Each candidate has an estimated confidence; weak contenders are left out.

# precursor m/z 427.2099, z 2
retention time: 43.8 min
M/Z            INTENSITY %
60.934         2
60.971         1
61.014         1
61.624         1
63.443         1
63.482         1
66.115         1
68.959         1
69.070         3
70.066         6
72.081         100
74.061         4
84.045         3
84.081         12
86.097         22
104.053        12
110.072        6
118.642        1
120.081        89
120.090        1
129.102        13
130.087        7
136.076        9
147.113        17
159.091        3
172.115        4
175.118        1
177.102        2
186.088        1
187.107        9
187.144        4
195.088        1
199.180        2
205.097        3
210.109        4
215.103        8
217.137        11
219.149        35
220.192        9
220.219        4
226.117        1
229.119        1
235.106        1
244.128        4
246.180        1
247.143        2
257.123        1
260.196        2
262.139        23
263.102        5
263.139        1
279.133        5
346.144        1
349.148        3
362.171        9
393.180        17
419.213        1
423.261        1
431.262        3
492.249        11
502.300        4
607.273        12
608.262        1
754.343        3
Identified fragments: immonium V (72.081), immonium F (120.081), a(2) (219.149), y(2) (262.139), y(3) (393.180), y(1) (147.113), y(1)-H2O (129.102), immonium M (104.053), immonium K-NH3 (84.081), y(5) (607.273), y(4) (492.249), int DV-CO (187.107), b(3) (362.171), int DV (215.103), y(1)-NH3 (130.087), int FD (263.102), y(2)-H2O (244.128), y(6) (754.343), b(2) (247.143), int DVM (346.144), int FD-CO (235.106)
Best match: VFDVMDK
How sure: 0.99
Alternatives: none in contention
Modified residues: none; Chemical formula: C38H60N8O12S; Error: +0.1 ppm; Explained intensity: 73%; Precursor neutral mass: 852.405 Da; Residues whose order the peaks leave open: none

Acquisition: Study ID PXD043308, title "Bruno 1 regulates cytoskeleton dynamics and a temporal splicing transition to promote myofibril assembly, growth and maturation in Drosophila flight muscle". Source organism: Drosophila melanogaster. Proteins were cut into peptides with trypsin. Spectra were acquired by HCD fragmentation; the instrument was Q Exactive HF.